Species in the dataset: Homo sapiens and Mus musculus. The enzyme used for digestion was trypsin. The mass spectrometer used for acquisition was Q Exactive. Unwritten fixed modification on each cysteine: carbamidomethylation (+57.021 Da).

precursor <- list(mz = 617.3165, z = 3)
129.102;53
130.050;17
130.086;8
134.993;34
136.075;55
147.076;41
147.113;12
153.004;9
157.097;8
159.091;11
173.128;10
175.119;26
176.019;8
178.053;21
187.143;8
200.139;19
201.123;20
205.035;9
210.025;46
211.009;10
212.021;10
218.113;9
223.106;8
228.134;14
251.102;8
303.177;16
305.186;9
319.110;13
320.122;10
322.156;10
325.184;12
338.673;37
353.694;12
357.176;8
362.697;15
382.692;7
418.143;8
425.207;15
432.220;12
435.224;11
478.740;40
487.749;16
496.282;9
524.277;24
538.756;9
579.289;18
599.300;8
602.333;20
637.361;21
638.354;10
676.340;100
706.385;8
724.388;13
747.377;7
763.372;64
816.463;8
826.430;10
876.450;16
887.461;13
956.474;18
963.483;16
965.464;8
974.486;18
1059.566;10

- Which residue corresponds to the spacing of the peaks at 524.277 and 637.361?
  The match is leucine or isoleucine (L/I): gap 113.084, residue mass 113.084.

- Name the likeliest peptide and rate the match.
  MRHVISYSLSPFEQR 99%

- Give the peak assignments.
  - y5, 676.34
- y6, 763.37
- Y immonium, 136.08
- b8-H2O²⁺, 478.74
- y5²⁺, 338.67
- y1, 175.12
- b4, 524.28
- b5, 637.36
- internal IS, 201.12
- y4, 579.29
- b8-H2O, 956.47
- b8, 974.49
- b8²⁺, 487.75
- y7, 876.45
- y8, 963.48
- y2, 303.18
- b3, 425.21
- b6²⁺, 362.70
- b7, 887.46
- b6, 724.39
- b6-H2O²⁺, 353.69
- y3, 432.22
- b7-H2O²⁺, 435.22
- internal IS-CO, 173.13
- a4, 496.28
- internal SY, 251.10
- internal SY-CO, 223.11
- b6-H2O, 706.39

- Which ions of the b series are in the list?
  b3, b4, b5, b6, b7 and b8.

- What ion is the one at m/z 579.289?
  The peak at m/z 579.289 is the ion y4, which here means the last 4 residues (FEQR), charge 1+.

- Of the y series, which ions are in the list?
  y1, y2, y3, y4, y5, y6, y7 and y8.

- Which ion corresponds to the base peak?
  The peak at m/z 676.340 is y5: the last 5 residues (PFEQR), charge 1+.